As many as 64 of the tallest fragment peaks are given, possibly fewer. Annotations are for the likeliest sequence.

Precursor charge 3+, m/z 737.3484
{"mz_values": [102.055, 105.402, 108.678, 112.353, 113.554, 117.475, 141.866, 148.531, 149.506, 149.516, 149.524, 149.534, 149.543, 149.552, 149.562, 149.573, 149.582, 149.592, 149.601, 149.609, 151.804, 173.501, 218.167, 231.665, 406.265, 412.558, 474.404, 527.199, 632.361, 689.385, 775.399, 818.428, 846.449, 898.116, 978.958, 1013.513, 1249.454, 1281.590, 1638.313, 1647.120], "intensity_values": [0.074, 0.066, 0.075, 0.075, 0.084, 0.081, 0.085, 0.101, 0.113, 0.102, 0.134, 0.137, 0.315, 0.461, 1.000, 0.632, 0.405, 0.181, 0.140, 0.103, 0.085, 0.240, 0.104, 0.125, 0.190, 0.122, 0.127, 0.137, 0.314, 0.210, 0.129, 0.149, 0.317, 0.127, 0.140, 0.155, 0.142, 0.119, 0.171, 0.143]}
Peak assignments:
846.449 y8
406.265 b1 +[TMTpro]-T
632.361 b3 +PE
689.385 b4 +G
818.428 b5 +E
102.055 imm E
Candidates: {"[TMTpro]-TPEGEEAC[Carbamidomethyl]GEANTSQAVR": "very likely, 90%"}
Modified residues: a TMTpro tag on the N-terminus and carbamidomethylation on C8
Chemical formula: C82[13C]7H145N25[15N]2O36S
Precursor error: -0.4 ppm
Explained intensity: 16%
Source protein: Vasorin (Vasn, Q9CZT5)
Location: 544-561
Organism: Mus musculus
Measured neutral mass: 2209.023 Da
Residues whose order the peaks leave open: P2-E3, E6-E10, A11-R18

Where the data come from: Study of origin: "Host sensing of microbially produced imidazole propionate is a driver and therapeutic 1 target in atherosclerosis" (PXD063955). Sample organism: Mus musculus. Proteolysis was carried out with trypsin. Instrument = Orbitrap Fusion; fragmentation = HCD.